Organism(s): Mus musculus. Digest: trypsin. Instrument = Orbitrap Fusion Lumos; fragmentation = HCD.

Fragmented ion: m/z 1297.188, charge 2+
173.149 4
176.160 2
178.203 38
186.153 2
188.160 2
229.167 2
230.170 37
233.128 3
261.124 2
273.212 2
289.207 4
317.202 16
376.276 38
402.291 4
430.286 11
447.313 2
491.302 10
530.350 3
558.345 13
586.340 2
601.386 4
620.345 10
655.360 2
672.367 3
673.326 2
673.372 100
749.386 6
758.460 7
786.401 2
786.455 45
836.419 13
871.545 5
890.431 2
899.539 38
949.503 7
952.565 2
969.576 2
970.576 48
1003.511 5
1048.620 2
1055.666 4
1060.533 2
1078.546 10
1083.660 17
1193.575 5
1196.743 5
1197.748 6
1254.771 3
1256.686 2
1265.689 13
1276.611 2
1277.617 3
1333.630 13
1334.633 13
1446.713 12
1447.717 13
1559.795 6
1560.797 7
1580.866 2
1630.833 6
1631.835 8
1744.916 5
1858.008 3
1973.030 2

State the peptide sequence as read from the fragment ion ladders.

Taking the precursor at m/z 1297.188 with its charge of 2+, we get a neutral mass of 2592.361 Da.

y series from the C-terminal end, starting value H2O + H+ (19.018):
y1 376.276: +357.258 = K(+229.16)
y2 491.302: +115.026 = D
y3 620.345: +129.043 = E
y4 749.386: +129.041 = E
y5 836.419: +87.033 = S
y6 949.503: +113.084 = L/I
y7 1078.546: +129.043 = E
y8 1193.575: +115.029 = D
Gap from the last y ion to MH+: 1399.79 = a gap, not read here

For the b series, read from the N-terminus and start from a proton (1.007):
b1 317.202: +316.195 = S with the terminal +229.16
b2 430.286: +113.084 = L/I
b3 558.345: +128.059 = Q
b4 673.372: +115.027 = D
b5 786.455: +113.083 = L/I
b6 899.539: +113.084 = L/I
b7 970.576: +71.037 = A
b8 1083.660: +113.084 = L/I
b9 1196.743: +113.083 = L/I

Given the precursor mass, the b ion at 1196.743 and the y ion at 1193.575 break bonds that are 204.06 apart: a gap consistent with G + M(+15.99)

So far the sequence reads (tmt)-SLQDLLALL[gap 204.06]DELSEEDK(tmt), with masses in place of the unread parts. Read L as L or I.

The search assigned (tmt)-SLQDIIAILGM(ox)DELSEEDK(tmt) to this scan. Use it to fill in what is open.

- GM(ox): calculated 204.057, observed 204.06
Whole peptide: calculated 2592.361 Da, measured 2592.361.

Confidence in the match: secure, 99%
Interpreted peaks: whole tag 230.170 | a1 289.207 | b1 317.202 | y1 376.276 | a2 402.291 | b2 430.286 | y2 491.302 | a3 530.350 | b3 558.345 | y3 620.345 | b4-18 655.360 | b4 673.372 | y4 749.386 | a5 758.460 | b5 786.455 | y5 836.419 | a6 871.545 | b6 899.539 | y6 949.503 | b7-18 952.565 | b7 970.576 | a8 1055.666 | y7-18 1060.533 | y7 1078.546 | b8 1083.660 | y8 1193.575 | b9 1196.743 | b9 isotope 1197.748 | y9-64 1276.611 | y9-64 isotope 1277.617 | y10-64 1333.630 | y10-64 isotope 1334.633 | y11-64 1446.713 | y11-64 isotope 1447.717 | y12-64 1559.795 | y12-64 isotope 1560.797 | b13-64 1580.866 | y13-64 1630.833 | y13-64 isotope 1631.835